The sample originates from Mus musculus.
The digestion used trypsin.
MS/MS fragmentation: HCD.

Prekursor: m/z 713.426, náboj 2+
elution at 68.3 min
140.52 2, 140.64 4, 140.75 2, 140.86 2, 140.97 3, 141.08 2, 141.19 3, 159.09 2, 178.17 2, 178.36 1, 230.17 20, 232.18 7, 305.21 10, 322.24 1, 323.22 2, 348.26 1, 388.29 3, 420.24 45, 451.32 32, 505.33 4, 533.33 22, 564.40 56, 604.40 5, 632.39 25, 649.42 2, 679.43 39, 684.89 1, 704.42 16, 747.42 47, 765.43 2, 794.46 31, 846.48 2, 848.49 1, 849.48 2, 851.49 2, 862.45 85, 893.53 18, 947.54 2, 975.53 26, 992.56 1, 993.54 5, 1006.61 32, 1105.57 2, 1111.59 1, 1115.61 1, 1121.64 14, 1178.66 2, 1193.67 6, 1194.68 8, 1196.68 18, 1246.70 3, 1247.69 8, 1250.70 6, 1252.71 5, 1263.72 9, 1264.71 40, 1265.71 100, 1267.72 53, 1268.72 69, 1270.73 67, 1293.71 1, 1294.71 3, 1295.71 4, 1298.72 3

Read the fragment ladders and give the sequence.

Precursor m/z = 713.426, charge = 2+, neutral mass = 1424.837 Da.

Reading from the C-terminal end, the y series starts at water plus a proton (19.018):
y1 451.32: +432.30 = K(+304.21)
y2 564.40: +113.08 = L/I
y3 679.43: +115.03 = D
y4 794.46: +115.03 = D
y5 893.53: +99.07 = V
y6 1006.61: +113.08 = L/I
The whole peptide (MH+) lies 419.23 above the last y ion, matching D with the terminal +304.21

b ions in order from the N-terminus, measured from a proton (1.007):
b1 420.24: +419.23 = D with the terminal +304.21
b2 533.33: +113.09 = L/I
b3 632.39: +99.06 = V
b4 747.42: +115.03 = D
b5 862.45: +115.03 = D
b6 975.53: +113.08 = L/I
What is left from the last b ion to MH+ less water: 432.30 = K(+304.21)

The spectrum is assigned to [+304.2071]-DLVDDLK[+304.2071], calculated mass 1424.837 Da. The ladders do not distinguish L from I.

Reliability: 0.99
Assignments: y1 (451.32), y2 (564.40), y3 (679.43), y4 (794.46), y5 (893.53), y6 (1006.61), b1 (420.24), b2 (533.33), b3 (632.39), b4 (747.42), b5 (862.45), b6 (975.53), a2 (505.33), a3 (604.40), a6 (947.54), prec-H2O++ (704.42), intact tag (305.21)